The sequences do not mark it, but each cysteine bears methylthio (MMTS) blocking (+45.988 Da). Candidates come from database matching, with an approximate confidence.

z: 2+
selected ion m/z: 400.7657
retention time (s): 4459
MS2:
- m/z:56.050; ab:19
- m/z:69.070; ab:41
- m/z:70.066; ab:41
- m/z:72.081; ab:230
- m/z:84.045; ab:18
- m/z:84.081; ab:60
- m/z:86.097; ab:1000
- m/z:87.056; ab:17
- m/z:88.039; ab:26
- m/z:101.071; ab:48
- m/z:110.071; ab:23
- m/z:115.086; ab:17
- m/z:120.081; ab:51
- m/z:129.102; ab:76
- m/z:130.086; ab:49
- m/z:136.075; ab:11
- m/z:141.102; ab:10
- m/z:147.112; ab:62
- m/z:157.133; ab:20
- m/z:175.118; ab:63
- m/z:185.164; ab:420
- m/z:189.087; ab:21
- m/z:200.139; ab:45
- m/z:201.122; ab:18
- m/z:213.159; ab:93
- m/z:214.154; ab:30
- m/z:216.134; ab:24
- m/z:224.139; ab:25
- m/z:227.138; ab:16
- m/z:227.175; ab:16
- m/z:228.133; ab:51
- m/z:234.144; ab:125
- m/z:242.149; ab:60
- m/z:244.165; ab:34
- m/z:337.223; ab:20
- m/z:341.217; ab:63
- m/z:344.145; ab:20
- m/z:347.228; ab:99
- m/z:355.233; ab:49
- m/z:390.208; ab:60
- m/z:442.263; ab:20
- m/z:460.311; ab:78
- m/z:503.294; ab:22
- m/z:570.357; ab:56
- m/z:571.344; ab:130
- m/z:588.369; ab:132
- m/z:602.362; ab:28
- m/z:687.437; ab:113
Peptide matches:
* IVQLLSK (0.99)
PTMs: none | Chemical formula: C37H69N9O10 | Monoisotopic mass: 799.5167 Da | Precursor mass error: +0.1 ppm | Share of listed intensity explained: 84% | Cleavages seen: 6 of 6 | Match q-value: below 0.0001 | Stretches of unproven order: none
Ions assigned:
mz,ion
147.112,y1
234.144,y2
347.228,y3
460.311,y4
588.369,y5
687.437,y6
213.159,b2
341.217,b3
129.102,y1-H2O
130.086,y1-NH3
216.134,y2-H2O
570.357,y5-H2O
571.344,y5-NH3
185.164,a2
200.139,internal VQ-CO
201.122,internal LS
214.154,internal QL-CO
227.175,internal LL
228.133,internal VQ
242.149,internal QL
355.233,internal QLL
442.263,internal QLLS
72.081,immonium V
84.045,immonium Q-NH3
84.081,immonium K-NH3
86.097,immonium L/I
101.071,immonium Q

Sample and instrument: Sample organism: Saccharomyces cerevisiae. The sample: material: whole cell lysate, affinity pulldown eluate; medium: YPD; time: mid-exponential phase. Proteins were proteolysed with trypsin. The data come from Q Exactive.